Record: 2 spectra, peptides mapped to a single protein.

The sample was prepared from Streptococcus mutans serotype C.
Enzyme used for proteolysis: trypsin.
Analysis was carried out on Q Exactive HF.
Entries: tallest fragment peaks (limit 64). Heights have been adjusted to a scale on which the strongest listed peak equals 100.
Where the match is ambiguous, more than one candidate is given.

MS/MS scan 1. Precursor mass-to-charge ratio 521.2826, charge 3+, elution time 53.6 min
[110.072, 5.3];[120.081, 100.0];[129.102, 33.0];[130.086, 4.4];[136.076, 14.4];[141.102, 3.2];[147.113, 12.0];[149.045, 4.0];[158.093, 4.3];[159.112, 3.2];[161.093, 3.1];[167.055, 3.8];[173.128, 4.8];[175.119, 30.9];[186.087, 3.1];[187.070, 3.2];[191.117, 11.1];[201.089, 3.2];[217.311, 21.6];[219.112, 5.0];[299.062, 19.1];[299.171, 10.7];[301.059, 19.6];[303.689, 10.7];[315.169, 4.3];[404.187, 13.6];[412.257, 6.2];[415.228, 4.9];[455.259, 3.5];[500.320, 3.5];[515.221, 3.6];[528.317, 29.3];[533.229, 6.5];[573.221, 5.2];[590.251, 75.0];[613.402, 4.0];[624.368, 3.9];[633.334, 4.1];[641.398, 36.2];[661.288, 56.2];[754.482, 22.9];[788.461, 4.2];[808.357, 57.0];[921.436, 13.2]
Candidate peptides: {"TKANILIFAGENDR": 0.98}
Peak labels: 120.081: Imm-F | 158.093: y1-17 | 175.119: y1 | 186.087: internal AN | 187.070: internal GE | 191.117: internal FA-28 | 219.112: internal FA | 299.171: internal ANI | 404.187: y3 | 412.257: internal ANIL | 415.228: b4 | 500.320: a5 | 515.221: y4-18 | 528.317: b5 | 533.229: y4 | 573.221: y5-17 | 590.251: y5 | 613.402: a6 | 624.368: b6-17 | 641.398: b6 | 661.288: y6 | 754.482: b7 | 808.357: y7 | 921.436: y8

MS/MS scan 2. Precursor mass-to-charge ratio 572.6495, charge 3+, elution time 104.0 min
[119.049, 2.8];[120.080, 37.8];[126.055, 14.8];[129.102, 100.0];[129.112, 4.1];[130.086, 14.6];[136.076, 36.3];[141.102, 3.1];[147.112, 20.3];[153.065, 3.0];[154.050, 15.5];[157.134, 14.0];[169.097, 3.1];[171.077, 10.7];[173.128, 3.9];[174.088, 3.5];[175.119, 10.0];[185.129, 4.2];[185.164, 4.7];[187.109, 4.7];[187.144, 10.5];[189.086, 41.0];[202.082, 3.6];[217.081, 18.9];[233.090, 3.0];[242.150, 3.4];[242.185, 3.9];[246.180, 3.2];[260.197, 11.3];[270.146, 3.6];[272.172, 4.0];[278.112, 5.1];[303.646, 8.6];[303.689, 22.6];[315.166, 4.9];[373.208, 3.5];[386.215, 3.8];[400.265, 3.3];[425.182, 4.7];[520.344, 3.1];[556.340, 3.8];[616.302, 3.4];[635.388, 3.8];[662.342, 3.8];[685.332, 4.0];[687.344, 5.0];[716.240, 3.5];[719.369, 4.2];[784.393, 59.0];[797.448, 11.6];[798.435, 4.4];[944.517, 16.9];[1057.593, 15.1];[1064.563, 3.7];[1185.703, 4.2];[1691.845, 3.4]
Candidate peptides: {"SENSLKLFYNFLIK": 0.99}
Peak labels: 120.080: Imm-F | 129.102: y1-18 | 130.086: y1-17 | 136.076: Imm-Y | 147.112: y1 | 187.144: y3^2+ | 189.086: a2 | 217.081: b2 | 242.185: y2-18 | 260.197: y2 | 315.166: internal NSL | 425.182: internal FYN | 520.344: y4 | 797.448: y6 | 944.517: y7 | 1057.593: y8 | 1185.703: y9
Probable second peptide in the scan: ALSDKFIAAFKEDVAALGVKPATENPR [z=5] - 175.119: y1 | 185.129: b2 | 272.172: y2 | 386.215: y3 | 616.302: y5 | 662.342: b6 | 784.393: y7

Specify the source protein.
Dienelactone hydrolase family protein (IGS65_000375, A0AAX1K3P4).

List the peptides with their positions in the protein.
SENSLKLFYNFLIK (211-224), TKANILIFAGENDR (253-266).

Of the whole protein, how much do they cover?
The coverage comes to 28 of 339 residues, or 8%.